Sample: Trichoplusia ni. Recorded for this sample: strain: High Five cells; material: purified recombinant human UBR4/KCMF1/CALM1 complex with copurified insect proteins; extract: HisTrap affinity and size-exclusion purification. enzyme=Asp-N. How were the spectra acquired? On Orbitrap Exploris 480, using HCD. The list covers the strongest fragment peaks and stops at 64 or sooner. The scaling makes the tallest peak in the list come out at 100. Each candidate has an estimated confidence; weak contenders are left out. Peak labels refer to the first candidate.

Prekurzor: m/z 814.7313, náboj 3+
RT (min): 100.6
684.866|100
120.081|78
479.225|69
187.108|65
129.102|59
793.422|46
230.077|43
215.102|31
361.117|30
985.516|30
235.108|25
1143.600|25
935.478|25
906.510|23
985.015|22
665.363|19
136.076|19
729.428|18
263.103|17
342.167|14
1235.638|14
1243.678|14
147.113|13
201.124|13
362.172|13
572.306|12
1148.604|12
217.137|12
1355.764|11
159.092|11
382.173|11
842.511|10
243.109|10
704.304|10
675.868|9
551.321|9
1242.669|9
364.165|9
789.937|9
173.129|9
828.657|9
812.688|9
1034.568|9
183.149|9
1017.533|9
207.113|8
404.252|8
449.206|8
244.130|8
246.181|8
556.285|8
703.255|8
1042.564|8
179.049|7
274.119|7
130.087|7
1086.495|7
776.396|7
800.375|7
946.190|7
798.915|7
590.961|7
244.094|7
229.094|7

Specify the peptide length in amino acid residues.
Residues: 22.

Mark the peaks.
147.113 -> y1 | 246.181 -> y2 | 404.252 -> y4 | 551.321 -> y5 | 665.363 -> y6 | 793.422 -> y7 | 906.510 -> y8 | 1034.568 -> y9 | 1148.604 -> y10 | 1235.638 -> y11 | 215.102 -> b2 | 362.172 -> b3 | 449.206 -> b4 | 129.102 -> y1-H2O | 130.087 -> y1-NH3 | 776.396 -> y7-NH3 | 1017.533 -> y9-NH3 | 704.304 -> b6-H2O | 187.108 -> a2 | 120.081 -> F immonium | 159.092 -> W immonium

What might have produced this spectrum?
DVFSSWVASNNSNQIQNFSAVK (99%)

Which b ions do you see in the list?
b2, b3 and b4.

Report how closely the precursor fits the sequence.
The theoretical value, m/z 814.7277, yields a relative error of +4.5 ppm.

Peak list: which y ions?
y1, y2, y4, y5, y6, y7, y8, y9, y10 and y11.

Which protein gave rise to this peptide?
TOX high mobility group box family member 3-like isoform X1 (LOC113506970, A0A7E5WZG3), residues 671 to 692.